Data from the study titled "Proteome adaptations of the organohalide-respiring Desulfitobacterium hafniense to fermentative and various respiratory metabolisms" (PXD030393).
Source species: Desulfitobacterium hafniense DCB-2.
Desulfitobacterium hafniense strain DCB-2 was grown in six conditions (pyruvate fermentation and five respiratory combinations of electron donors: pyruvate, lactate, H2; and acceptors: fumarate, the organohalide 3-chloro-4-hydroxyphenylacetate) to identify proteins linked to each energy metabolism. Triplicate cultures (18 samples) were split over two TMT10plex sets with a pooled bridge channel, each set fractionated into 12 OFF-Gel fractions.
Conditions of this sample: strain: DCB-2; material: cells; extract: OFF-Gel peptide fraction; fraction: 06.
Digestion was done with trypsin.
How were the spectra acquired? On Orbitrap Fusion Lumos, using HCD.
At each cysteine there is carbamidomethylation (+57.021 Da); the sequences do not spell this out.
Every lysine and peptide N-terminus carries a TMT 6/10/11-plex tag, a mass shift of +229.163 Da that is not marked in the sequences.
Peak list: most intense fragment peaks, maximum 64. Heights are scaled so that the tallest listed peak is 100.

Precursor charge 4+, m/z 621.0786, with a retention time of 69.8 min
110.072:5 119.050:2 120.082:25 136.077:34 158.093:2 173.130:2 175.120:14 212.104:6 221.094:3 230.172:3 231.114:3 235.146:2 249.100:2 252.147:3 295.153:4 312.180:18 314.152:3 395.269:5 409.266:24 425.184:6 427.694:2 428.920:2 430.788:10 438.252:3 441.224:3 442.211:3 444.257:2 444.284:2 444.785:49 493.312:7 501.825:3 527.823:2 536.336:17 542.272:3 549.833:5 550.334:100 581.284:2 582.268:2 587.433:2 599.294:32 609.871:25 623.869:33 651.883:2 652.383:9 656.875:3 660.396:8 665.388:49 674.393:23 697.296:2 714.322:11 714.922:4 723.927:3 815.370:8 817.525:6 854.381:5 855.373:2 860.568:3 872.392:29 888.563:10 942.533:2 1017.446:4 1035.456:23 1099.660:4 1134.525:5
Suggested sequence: KTEAPNFTVYGTDGTEHR
Certainty: very strong, 99%
Elemental formula: C103[13C]8H171N27[15N]2O35
Monoisotopic mass: 2480.2701 Da
Mass error: +6.1 ppm
Share of listed intensity explained: 83%
Bond coverage: 16 of 17
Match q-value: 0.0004
Protein match: Alkyl hydroperoxide reductase/ Thiol specific antioxidant/ Mal allergen (Dhaf_2283, B8FSV3)
Location: 60-77
Marked peaks:
b6++: 550.334
b4++: 444.785
b8-H2O++: 665.388
immonium Y: 136.077
b7++: 623.869
y5: 599.294
y8: 872.392
immonium F: 120.082
b3++: 409.266
y9: 1035.456
b8++: 674.393
y2: 312.180
y1: 175.120
y6: 714.322
b4: 888.563
y7: 815.370
b5++: 493.312
int. PN: 212.104
b3: 817.525
int. GTEH: 425.184
y8-H2O: 854.381
immonium H: 110.072
y10: 1134.525
y2-NH3: 295.153
b6: 1099.660
b9-H2O++: 714.922
y9-H2O: 1017.446
cleaved tag: 230.172
b9++: 723.927
int. YG: 221.094
y3: 441.224
a4: 860.568
y4: 542.272
y5-NH3: 582.268
y8-NH3: 855.373
b1: 587.433
y1-NH3: 158.093
y8-H2O++: 427.694
y5-H2O: 581.284
y6-NH3: 697.296